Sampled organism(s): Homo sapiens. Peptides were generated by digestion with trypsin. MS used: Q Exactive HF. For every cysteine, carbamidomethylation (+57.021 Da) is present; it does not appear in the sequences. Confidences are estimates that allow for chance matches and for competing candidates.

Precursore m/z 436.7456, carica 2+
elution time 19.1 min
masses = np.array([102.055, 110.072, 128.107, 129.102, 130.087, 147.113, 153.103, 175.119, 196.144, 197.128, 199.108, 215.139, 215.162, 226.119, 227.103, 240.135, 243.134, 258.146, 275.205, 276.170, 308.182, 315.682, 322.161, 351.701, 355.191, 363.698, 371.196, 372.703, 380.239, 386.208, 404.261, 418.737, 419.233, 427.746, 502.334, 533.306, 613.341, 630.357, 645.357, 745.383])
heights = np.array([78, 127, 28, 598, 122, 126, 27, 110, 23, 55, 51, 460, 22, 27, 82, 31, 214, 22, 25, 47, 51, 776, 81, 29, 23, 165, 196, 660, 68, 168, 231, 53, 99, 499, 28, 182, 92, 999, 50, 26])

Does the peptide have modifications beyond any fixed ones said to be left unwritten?
Nope.

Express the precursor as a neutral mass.
Neutral mass = 2 × (m/z − 1.00728) = 871.477 Da.

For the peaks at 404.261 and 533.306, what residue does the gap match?
The peaks are 129.045 apart, matching glutamate (E) with residue mass 129.043.

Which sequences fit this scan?
IEPEKTR - 98%

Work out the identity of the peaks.
175.119 -> y1 | 404.261 -> y3 | 533.306 -> y4 | 630.357 -> y5 | 315.682 -> y5++ | 243.134 -> b2 | 371.196 -> y6-H2O++ | 215.139 -> a2 | 199.108 -> int(EP-CO) | 227.103 -> int(EP) | 240.135 -> int(EK-H2O) | 258.146 -> int(EK) | 102.055 -> Imm-E

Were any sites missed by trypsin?
Yes, 1: after K5.

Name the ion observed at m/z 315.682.
Peak at m/z 315.682, assigned y5++: the last 5 residues (PEKTR), charge 2+.

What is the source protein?
Periplakin (PPL, O60437), residues 559 to 565.

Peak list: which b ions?
b2.